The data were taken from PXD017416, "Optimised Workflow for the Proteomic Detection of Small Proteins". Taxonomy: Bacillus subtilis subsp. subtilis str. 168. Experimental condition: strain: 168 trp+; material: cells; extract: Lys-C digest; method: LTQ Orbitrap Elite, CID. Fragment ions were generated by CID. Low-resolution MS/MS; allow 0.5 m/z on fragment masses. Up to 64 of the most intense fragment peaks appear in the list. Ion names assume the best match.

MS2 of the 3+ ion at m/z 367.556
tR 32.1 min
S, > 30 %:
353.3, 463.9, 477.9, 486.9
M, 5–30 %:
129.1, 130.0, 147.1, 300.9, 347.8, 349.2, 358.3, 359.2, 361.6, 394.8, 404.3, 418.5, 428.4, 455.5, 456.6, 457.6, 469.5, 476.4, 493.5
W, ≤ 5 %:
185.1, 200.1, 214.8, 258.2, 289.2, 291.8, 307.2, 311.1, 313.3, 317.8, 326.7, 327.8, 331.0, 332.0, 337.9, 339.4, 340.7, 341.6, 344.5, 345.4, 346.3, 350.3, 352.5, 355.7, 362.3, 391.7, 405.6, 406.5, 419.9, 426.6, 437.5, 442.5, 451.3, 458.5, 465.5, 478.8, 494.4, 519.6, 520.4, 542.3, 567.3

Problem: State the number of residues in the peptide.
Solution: Length: 9 residues.

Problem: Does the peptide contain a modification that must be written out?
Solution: Yes. To be listed: carbamylation on the N-terminus.

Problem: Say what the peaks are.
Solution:
129.1 → y1-H2O
130.0 → y1-NH3
147.1 → y1
291.8 → b4++
349.2 → b5++
361.6 → precursor-H2O+++
394.8 → y7++
404.3 → y4
428.4 → b7++
451.3 → y8++
477.9 → b8++

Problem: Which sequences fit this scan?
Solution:
1. [Carbamyl]-RLLRDTGVK, probability 0.90